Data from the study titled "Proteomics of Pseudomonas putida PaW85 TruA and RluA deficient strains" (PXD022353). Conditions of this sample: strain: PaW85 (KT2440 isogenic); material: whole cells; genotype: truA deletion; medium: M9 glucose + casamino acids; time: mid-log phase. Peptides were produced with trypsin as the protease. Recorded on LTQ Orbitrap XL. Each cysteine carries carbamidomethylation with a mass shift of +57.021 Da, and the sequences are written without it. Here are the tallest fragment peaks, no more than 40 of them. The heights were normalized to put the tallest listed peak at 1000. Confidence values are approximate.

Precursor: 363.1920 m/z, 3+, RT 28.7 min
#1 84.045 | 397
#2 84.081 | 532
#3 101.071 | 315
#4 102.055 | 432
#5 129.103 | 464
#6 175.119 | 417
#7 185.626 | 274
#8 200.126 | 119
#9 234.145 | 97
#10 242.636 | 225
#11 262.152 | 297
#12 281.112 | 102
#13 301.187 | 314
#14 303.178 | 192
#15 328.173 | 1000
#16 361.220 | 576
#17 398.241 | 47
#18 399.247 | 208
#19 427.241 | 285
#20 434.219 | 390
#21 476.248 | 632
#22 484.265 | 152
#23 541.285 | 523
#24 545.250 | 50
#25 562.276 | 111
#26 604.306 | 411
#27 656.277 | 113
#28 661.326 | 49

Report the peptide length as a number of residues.
The peptide is 11 residues long.

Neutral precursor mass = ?
Neutral mass = 3 × (m/z − 1.00728) = 1086.554 Da.

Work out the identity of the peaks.
y1 +R 175.119; y2 +S 262.152; y3 +V 361.220; y4 +D 476.248; y6 +GA 604.306; y7 +G 661.326; b3 +RGN 328.173; b4 +V 427.241; b5 +G 484.265; b5++ 242.636; b6 +G 541.285; a4 399.247

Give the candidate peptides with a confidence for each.
RGNVGGADVSR, probability 99%

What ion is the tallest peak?
m/z 328.173: b3, the first 3 residues (RGN), charge 1+.

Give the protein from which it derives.
ATP-dependent protease ATPase subunit HslU (hslU, Q88D27), residues 264 to 274.